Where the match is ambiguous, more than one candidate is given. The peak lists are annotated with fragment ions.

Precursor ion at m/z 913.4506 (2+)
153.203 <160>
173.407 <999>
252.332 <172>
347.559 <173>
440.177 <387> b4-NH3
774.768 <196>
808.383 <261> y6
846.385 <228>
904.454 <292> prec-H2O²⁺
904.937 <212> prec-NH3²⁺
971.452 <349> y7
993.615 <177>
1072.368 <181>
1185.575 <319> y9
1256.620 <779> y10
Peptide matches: {"QEQAIATLYC(+57.02)MQTLR": "90%"}
Modified residues: carbamidomethylation on C10
Calculated monoisotopic mass: 1824.8862 Da
Precursor mass error: +0.2 ppm
Share of listed intensity explained: 53%
Bonds covered: 4 of 14
Source protein: Acyl-CoA dehydrogenase (mmgC2, A0A0D8FX33)
Species: Ferrimicrobium acidiphilum
Measured neutral mass: 1824.887 Da
Order not shown by the fragments: Q1-I5, T7-L8, C10-R15

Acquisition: Sample species: Ferrimicrobium acidiphilum DSM 19497. Recorded for this sample: strain: DSM 19497; material: cells. Enzymatic digestion was performed using trypsin. Fragment spectra were generated by HCD and measured on Orbitrap Fusion.